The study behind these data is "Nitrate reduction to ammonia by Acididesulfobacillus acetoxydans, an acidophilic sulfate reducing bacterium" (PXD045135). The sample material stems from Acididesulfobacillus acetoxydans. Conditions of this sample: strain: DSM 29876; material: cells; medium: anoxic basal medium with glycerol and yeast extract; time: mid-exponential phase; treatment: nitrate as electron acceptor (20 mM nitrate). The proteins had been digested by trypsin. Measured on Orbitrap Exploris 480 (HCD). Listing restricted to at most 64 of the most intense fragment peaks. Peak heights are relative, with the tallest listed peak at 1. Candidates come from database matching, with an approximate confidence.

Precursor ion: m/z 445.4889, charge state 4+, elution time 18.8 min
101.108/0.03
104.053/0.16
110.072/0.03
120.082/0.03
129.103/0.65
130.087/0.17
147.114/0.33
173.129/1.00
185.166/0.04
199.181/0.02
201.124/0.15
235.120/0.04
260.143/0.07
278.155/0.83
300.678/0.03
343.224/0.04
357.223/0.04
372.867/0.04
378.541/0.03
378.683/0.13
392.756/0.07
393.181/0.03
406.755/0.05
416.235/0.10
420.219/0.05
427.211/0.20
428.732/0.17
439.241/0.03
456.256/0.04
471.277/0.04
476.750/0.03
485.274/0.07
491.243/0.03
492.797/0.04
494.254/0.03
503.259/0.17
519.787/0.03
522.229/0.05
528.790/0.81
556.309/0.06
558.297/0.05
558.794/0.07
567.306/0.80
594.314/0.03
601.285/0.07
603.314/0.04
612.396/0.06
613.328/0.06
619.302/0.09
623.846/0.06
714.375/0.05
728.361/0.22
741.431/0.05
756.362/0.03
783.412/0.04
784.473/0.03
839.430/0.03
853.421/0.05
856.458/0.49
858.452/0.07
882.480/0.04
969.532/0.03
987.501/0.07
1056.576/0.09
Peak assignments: [(101.11, "a1"), (104.05, "M immonium"), (110.07, "H immonium"), (235.12, "b4-NH3++"), (378.68, "y6++"), (427.21, "y7++"), (476.75, "y8++"), (491.24, "y4"), (601.29, "b5"), (619.30, "y5"), (714.38, "b6"), (756.36, "y6"), (853.42, "y7")]
Proposed sequence: KEEVDLLVPHQANMR (good, 90%)
Mods: none; Elemental formula: C76H127N23O24S; Monoisotopic mass: 1777.9145 Da; Cleavages seen: 7 of 14; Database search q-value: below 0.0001; Protein's organism: Acididesulfobacillus acetoxydans; Precursor neutral mass: 1777.926 Da; Residues the ladder does not order: K1-D5, A12-R15